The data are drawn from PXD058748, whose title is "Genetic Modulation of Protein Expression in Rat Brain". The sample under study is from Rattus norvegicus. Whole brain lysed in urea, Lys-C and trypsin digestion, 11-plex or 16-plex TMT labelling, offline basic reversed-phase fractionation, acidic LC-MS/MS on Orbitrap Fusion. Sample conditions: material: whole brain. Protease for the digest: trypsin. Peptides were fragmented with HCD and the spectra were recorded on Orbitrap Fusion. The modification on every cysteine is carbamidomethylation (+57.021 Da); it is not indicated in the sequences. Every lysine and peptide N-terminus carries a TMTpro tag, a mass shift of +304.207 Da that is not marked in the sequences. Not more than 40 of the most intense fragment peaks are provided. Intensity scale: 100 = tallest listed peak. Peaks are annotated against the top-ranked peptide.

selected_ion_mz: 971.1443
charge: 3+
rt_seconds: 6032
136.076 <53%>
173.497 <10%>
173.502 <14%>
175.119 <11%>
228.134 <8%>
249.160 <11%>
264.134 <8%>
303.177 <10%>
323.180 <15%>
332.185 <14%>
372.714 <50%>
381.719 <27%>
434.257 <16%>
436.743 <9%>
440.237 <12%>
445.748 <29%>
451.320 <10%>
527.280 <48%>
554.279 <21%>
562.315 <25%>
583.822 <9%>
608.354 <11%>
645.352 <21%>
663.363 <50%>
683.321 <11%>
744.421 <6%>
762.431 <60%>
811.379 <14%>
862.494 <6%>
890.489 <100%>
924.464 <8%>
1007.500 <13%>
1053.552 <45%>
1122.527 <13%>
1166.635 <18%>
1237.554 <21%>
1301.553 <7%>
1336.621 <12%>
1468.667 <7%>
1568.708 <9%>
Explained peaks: 175.119 is y1 +R, 303.177 is y2 +Q, 440.237 is y3 +H, 554.279 is y4 +N, 683.321 is y5 +E, 811.379 is y6 +Q, 924.464 is y7 +L, 1301.553 is y10 +DDM[Oxidation], 434.257 is b1 +E, 562.315 is b2 +Q, 663.363 is b3 +T, 762.431 is b4 +V, 890.489 is b5 +Q, 1053.552 is b6 +Y, 1166.635 is b7 +I, 1007.500 is y8-CH4SO, 1122.527 is y9-CH4SO, 1237.554 is y10-CH4SO, 1336.621 is y11-CH4SO, 1568.708 is y13-CH4SO, 645.352 is b3-H2O, 744.421 is b4-H2O, 862.494 is a5, 228.134 is int. VQ, 136.076 is Y immonium
Proposed sequence: EQTVQYILTMVDDM[Oxidation]LQENHQR (95%)
Formula: C117[13C]7H200N32[15N]2O42S2; Mass error: -2.3 ppm; Matched intensity: 68%; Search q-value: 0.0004; Species: Rattus norvegicus